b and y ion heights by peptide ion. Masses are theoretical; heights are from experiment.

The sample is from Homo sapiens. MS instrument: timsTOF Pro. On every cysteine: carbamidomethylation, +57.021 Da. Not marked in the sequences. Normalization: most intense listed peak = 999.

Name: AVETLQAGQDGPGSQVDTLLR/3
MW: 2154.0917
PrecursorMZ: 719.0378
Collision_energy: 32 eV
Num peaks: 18
401.203 393 b4
401.287 85 y3
494.775 239 y9²⁺
502.335 726 y4
514.287 615 b5
543.301 999 y10²⁺
617.362 572 y5
642.346 282 b6
713.383 922 b7
716.430 751 y6
757.384 598 y15²⁺
821.413 845 y16²⁺
844.489 521 y7
931.521 649 y8
988.542 376 y9
1070.511 743 b11
1085.595 265 y10
1257.643 384 y12

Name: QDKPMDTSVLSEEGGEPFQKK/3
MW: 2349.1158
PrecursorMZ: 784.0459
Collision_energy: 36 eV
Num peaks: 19
244.093 528 b2
275.208 454 y2
445.740 669 y8²⁺
452.197 900 b8²⁺
510.261 652 y9²⁺
618.299 570 y11²⁺
647.388 660 y5
674.841 859 y12²⁺
833.452 380 y7
852.375 165 b16²⁺
875.928 999 y16²⁺
890.473 223 y8
903.388 487 b8
989.975 503 y18²⁺
1002.456 479 b9
1019.516 487 y9
1054.022 784 y19²⁺
1148.558 627 y10
1235.590 487 y11

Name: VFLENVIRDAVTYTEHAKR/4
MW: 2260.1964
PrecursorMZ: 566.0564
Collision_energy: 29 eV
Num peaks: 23
256.159 822 y4²⁺
360.228 513 b3
371.204 919 y6²⁺
374.251 707 y3
452.735 637 y7²⁺
503.259 637 y8²⁺
511.310 654 y4
552.793 760 y9²⁺
588.312 521 y10²⁺
640.353 477 y5
645.826 849 y11²⁺
741.400 999 y6
760.909 521 b13²⁺
780.418 88 y13²⁺
811.433 778 b14²⁺
829.952 734 y14²⁺
886.974 725 y15²⁺
904.464 583 y7
951.495 955 y16²⁺
1005.511 389 y8
1008.037 557 y17²⁺
1104.580 310 y9
1175.617 725 y10

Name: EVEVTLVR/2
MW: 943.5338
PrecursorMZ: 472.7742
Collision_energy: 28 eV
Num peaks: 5
387.271 978 y3
488.319 916 y4
587.388 572 y5
671.361 999 b6
716.430 219 y6

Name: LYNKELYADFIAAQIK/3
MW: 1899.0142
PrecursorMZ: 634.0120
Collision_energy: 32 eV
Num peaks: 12
388.255 385 y3
391.198 511 b3
459.293 955 y4
530.330 999 y5
643.414 466 y6
648.335 311 b5
790.482 422 y7
812.441 540 y14²⁺
905.509 503 y8
995.520 170 b8
1110.547 229 b9
1257.615 311 b10

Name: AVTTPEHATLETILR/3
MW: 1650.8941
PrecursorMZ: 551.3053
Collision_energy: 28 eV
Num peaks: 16
373.208 157 b4
454.727 561 b9²⁺
502.335 698 y4
527.306 329 y9²⁺
591.828 999 y10²⁺
599.304 814 b6
631.377 712 y5
640.354 807 y11²⁺
690.878 397 y12²⁺
739.398 472 b14²⁺
741.402 561 y13²⁺
744.461 287 y6
845.509 493 y7
916.546 390 y8
1053.605 397 y9
1279.700 609 y11

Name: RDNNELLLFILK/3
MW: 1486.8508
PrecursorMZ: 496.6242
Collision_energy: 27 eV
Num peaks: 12
260.197 239 y2
373.281 474 y3
386.178 588 b3
500.221 688 b4
520.349 470 y4
629.264 747 b5
633.433 504 y5
742.348 999 b6
746.517 575 y6
855.432 197 b7
859.602 134 y7
968.516 155 b8

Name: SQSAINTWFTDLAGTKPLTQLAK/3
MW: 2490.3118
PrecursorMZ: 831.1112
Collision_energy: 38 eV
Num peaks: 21
216.098 547 b2
303.130 744 b3
374.167 656 b4
459.293 510 y4
487.251 999 b5
560.340 241 y5
601.294 853 b6
673.424 211 y6
702.342 503 b7
770.477 314 y7
802.456 613 y15²⁺
888.421 416 b8
895.496 190 y16²⁺
898.572 955 y8
946.020 693 y17²⁺
1003.041 146 y18²⁺
1056.641 467 y10
1059.583 467 y19²⁺
1095.102 671 y20²⁺
1138.618 613 y21²⁺
1240.762 357 y12